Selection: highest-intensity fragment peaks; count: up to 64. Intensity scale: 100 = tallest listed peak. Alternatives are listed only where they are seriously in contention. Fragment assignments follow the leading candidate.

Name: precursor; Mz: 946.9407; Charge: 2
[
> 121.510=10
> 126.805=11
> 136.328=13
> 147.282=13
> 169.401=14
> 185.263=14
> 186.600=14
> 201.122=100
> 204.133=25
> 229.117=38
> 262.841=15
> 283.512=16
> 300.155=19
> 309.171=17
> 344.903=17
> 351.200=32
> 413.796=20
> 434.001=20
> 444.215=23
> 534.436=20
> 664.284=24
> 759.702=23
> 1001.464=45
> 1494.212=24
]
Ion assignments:
- 201.12: a2
- 204.13: y2
- 229.12: b2
- 300.16: b3
- 351.20: y3
- 1001.46: y8
Leading candidate: DIASEYNVYEQMVFGK
Chance of being right: 0.90
PTMs: none; Calculated monoisotopic mass: 1891.8662 Da; Intensity explained: 46%; Species: Arabidopsis thaliana; Neutral mass: 1891.867 Da; Residues whose order the peaks leave open: D1-I2, S4-V8, Y9-V13, G15-K16

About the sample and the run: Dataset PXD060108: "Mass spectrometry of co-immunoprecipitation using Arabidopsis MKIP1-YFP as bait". The biological source of the sample is Arabidopsis thaliana. The peptides come from proteins digested with trypsin. Instrument = Q Exactive. These are deconvoluted peaks, so an ion of higher charge, the precursor included, can appear at its 1+ m/z.